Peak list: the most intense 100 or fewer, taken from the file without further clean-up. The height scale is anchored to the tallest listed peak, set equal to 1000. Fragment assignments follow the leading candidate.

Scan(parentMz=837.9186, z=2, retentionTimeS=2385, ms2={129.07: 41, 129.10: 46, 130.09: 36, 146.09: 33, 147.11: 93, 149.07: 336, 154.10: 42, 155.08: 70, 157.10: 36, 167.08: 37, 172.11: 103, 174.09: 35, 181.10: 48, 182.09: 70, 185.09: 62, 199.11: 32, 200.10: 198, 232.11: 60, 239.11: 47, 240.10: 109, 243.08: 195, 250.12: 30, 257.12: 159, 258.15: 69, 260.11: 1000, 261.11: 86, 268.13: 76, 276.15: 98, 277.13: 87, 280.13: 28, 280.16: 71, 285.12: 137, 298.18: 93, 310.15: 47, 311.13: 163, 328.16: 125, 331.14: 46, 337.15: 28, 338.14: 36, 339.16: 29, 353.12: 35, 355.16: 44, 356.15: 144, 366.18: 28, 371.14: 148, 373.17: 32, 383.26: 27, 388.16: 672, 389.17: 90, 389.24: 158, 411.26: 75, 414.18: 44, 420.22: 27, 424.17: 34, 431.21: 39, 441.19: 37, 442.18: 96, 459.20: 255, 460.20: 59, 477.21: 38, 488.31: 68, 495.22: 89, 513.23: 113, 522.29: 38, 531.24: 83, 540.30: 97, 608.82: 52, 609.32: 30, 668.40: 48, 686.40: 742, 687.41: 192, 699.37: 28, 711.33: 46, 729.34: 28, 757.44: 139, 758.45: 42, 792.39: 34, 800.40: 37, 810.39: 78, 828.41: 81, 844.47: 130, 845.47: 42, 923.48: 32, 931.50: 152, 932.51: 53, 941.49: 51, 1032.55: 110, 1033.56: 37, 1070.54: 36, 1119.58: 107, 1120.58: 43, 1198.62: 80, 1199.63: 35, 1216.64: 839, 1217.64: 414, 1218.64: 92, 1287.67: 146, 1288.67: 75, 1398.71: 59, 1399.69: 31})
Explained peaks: 147.11 y_1+ +K, 276.15 y_2+ +E, 389.24 y_3+ +L, 488.31 y_4+ +V, 686.40 y_6+ +PT, 757.44 y_7+ +A, 844.47 y_8+ +S, 931.50 y_9+ +S, 1032.55 y_10+ +T, 1119.58 y_11+ +S, 1216.64 y_12+ +P, 608.82 y_12++, 1287.67 y_13+ +A, 260.11 b_2+ +MQ, 388.16 b_3+ +Q, 459.20 b_4+ +A, 1399.69 b_14+, 129.10 y_1-H2O+, 130.09 y_1-NH3+, 258.15 y_2-H2O+, 668.40 y_6-H2O+, 1198.62 y_12-H2O+, 1398.71 y_14-NH3+, 699.37 y_14-H2O++, 243.08 b_2-NH3+, 371.14 b_3-NH3+, 441.19 b_4-H2O+, 442.18 b_4-NH3+, 232.11 a_2+, 431.21 a_4+, 157.10 int PS-CO, 167.08 int PS-H2O, 172.11 int QA-CO, 181.10 int PT-H2O, 185.09 int PS, 199.11 int PT, 200.10 int QA, 257.12 int QQ, 280.16 int PTV-H2O, 298.18 int PTV, 328.16 int QQA, 373.17 int PSTS, 411.26 int PTVL, 460.20 int PSTSS, 531.24 int PSTSSA, 540.30 int PTVLE, 261.11 b_2+ 13C, 389.17 b_3+ 13C, 609.32 y_12++ 13C, 687.41 y_6+ 13C, 758.45 y_7+ 13C, 932.51 y_9+ 13C, 1033.56 y_10+ 13C, 1120.58 y_11+ 13C, 1199.63 y_12-H2O+ 13C, 1217.64 y_12+ 13C, 1218.64 y_12+ 13C2, 1288.67 y_13+ 13C
Best candidate: MQQAPSTSSAPTVLEK
Certainty: 99%
Chemical formula: C70H119N19O26S
Theoretical neutral mass: 1673.8294 Da
Mass error: -4.1 ppm
Share of listed intensity explained: 76%
Bonds covered: 13 of 15
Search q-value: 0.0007
From protein: Putative Quinol-cytochrome c reductase, cytochrome b subunit (NITMOv2_0735, A0A0K2G872)
Protein's organism: Nitrospira moscoviensis
Observed mass: 1673.823 Da
Peptide ends: one end was not made by the enzyme
Residues whose order the peaks leave open: M1-Q2, P11-T12

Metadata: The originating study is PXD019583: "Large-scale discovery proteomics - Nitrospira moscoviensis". Taxonomy: Nitrospira moscoviensis. Recorded for this sample: run type: fraction series; strain: M-1; genome: NZ_CP011801.1; material: cells; medium: NOB mineral salts medium with nitrite; setting: membrane bioreactor, steady state; extract: soluble protein fraction, high pH reversed-phase fractionated; fraction: high pH fraction 3. Proteolysis: trypsin. Acquired on Q Exactive.